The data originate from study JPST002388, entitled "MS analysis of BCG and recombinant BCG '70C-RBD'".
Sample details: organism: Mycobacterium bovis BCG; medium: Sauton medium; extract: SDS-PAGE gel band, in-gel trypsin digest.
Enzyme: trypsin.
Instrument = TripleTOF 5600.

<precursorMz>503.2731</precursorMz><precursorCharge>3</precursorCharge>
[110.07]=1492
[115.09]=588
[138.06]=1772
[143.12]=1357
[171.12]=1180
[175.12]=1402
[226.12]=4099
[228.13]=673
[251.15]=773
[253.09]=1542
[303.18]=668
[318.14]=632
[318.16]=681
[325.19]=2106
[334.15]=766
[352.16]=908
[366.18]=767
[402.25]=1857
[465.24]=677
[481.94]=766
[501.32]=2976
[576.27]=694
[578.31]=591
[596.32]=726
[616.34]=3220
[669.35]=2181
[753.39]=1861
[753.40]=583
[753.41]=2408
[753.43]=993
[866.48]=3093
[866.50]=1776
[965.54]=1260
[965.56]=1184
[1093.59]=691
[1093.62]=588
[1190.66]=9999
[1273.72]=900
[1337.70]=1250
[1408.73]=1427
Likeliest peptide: VAM(+15.99)PQVLHDVVQR
Reliability: firm, 99%
Alternative assignments: none close
Modifications: oxidation on M3
Mass error: -0.1 ppm
Bond coverage: 12 of 12
Measured neutral mass: 1506.797 Da
Residues whose order the peaks leave open: none
Explained peaks:
[110.07]=1492 (immonium H)
[115.09]=588 (?)
[138.06]=1772 (?)
[143.12]=1357 (a2)
[171.12]=1180 (b2)
[175.12]=1402 (y1)
[226.12]=4099 (int(PQ))
[228.13]=673 (int(QV))
[251.15]=773 (y4++)
[253.09]=1542 (int(HD))
[303.18]=668 (y2)
[318.14]=632 (?)
[318.16]=681 (b3)
[325.19]=2106 (int(PQV))
[334.15]=766 (?)
[352.16]=908 (int(HDV))
[366.18]=767 (int(LHD))
[402.25]=1857 (y3)
[465.24]=677 (int(VLHD))
[481.94]=766 (parent-CH4SO+++)
[501.32]=2976 (y4)
[576.27]=694 (?)
[578.31]=591 (?)
[596.32]=726 (?)
[616.34]=3220 (y5)
[669.35]=2181 (y11++)
[753.39]=1861 (?)
[753.40]=583 (y6)
[753.41]=2408 (?)
[753.43]=993 (?)
[866.48]=3093 (y7)
[866.50]=1776 (?)
[965.54]=1260 (?)
[965.56]=1184 (y8)
[1093.59]=691 (?)
[1093.62]=588 (y9)
[1190.66]=9999 (y10)
[1273.72]=900 (y11-CH4SO)
[1337.70]=1250 (y11)
[1408.73]=1427 (y12)